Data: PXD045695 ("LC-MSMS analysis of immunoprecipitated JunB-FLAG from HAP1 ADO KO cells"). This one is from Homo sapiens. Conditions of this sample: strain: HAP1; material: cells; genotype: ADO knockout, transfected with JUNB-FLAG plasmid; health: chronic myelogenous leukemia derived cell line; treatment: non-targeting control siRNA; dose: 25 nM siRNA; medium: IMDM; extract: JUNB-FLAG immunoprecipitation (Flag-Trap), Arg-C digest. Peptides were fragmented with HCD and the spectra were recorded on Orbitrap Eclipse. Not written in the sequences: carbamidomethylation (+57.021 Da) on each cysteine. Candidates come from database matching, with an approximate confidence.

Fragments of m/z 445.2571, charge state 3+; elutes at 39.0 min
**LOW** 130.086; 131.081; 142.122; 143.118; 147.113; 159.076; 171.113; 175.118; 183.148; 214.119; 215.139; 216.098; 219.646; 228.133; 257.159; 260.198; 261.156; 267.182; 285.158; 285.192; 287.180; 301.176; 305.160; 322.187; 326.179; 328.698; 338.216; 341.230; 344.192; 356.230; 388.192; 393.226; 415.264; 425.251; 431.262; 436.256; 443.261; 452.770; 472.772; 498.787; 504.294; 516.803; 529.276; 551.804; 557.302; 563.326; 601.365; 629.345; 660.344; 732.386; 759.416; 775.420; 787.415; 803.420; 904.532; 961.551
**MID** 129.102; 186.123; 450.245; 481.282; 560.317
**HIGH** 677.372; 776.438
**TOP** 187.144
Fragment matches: 175.118 -> y1; 322.187 -> y2; 393.226 -> y3; 450.245 -> y4; 563.326 -> y5; 677.372 -> y6; 776.438 -> y7; 904.532 -> y8; 452.770 -> y8++; 961.551 -> y9; 481.282 -> y9++; 516.803 -> y10++; 560.317 -> y11++; 215.139 -> b2; 305.160 -> y2-NH3; 660.344 -> y6-NH3; 759.416 -> y7-NH3; 472.772 -> y9-NH3++; 551.804 -> y11-NH3++; 187.144 -> a2; 131.081 -> int SA-CO; 143.118 -> int LG-CO; 159.076 -> int SA; 171.113 -> int LG; 186.123 -> int GK; 214.119 -> int VN; 216.098 -> int SAG; 228.133 -> int NL; 257.159 -> int AGK; 285.192 -> int GKV; 344.192 -> int SAGK; 356.230 -> int AGKV
Peptide matches:
  TISAGKVNLGAFR [high]
PTMs: none
Share of listed intensity explained: 76%
Bond coverage: 11 of 12
Precursor neutral mass: 1332.749 Da